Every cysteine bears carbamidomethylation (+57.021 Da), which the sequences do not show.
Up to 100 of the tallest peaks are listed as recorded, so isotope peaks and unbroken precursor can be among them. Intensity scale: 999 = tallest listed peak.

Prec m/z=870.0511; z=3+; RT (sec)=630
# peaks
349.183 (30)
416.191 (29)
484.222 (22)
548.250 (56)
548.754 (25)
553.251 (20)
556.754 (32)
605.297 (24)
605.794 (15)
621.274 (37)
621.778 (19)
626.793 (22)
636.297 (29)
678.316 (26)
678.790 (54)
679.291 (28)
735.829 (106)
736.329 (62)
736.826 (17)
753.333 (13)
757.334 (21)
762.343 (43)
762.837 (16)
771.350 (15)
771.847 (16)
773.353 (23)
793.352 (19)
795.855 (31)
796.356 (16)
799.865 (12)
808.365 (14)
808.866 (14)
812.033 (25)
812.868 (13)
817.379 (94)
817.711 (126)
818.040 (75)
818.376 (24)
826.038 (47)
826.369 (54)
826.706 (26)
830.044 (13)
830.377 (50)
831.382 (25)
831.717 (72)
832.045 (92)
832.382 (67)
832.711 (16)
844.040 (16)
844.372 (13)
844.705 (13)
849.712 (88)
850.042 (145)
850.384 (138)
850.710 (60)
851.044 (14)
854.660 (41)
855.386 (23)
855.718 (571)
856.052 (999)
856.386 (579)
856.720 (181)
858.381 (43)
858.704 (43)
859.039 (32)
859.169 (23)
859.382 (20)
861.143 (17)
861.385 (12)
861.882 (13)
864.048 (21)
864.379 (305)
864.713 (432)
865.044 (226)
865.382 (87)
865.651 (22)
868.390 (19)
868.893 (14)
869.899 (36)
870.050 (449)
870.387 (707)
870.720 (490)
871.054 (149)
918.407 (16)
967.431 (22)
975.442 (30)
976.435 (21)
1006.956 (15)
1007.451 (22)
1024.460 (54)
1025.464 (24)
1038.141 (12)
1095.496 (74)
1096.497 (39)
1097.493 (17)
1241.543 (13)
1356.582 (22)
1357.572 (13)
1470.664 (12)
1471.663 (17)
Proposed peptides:
#1 DGSRHPTSHHEDR[Deamidated]AGHGHSAESSR	good
Formula: C102H154N42O40; Mass error: +0.3 ppm; Backbone bonds with an ion: 14 of 23; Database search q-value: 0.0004; Species: Homo sapiens
Interpreted peaks: {"349.183": "y3", "416.191": "b4", "484.222": "y9(2+)", "548.250": "y11(2+)", "548.754": "y11(2+) isotope", "553.251": "b5", "556.754": "b10(2+)", "621.274": "b11(2+)", "621.778": "b11(2+) isotope", "626.793": "y12(2+)", "636.297": "y6", "678.790": "b12(2+)", "679.291": "b12(2+) isotope", "757.334": "b13(2+)", "773.353": "y7", "808.365": "y15-H2O(2+)", "808.866": "y15-H2O(2+) isotope", "830.377": "y8", "831.382": "y8 isotope", "831.717": "y23(3+)", "832.045": "y23(3+) isotope", "832.382": "y23(3+) 2nd isotope", "832.711": "y23(3+) 3rd isotope", "864.048": "prec-H2O(3+)", "864.379": "prec-NH3(3+)", "864.713": "prec-NH3(3+) isotope", "865.044": "prec-NH3(3+) 2nd isotope", "865.382": "prec-NH3(3+) 3rd isotope", "870.050": "prec(3+)", "870.387": "prec(3+) isotope", "870.720": "prec(3+) 2nd isotope", "871.054": "prec(3+) 3rd isotope", "918.407": "b17(2+)", "967.431": "y9", "975.442": "b9", "1024.460": "y10", "1025.464": "y10 isotope", "1095.496": "y11", "1096.497": "y11 isotope", "1097.493": "y11 2nd isotope", "1241.543": "b11", "1356.582": "b12"}

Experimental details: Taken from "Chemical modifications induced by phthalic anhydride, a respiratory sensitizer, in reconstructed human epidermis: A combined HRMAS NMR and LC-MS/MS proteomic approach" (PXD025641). Species sampled: Homo sapiens. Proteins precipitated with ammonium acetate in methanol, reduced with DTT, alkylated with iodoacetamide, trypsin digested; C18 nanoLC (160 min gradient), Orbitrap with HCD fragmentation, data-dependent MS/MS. The sample: material: reconstructed human epidermis. Protein cleavage by trypsin. Instrument: Q Exactive HF.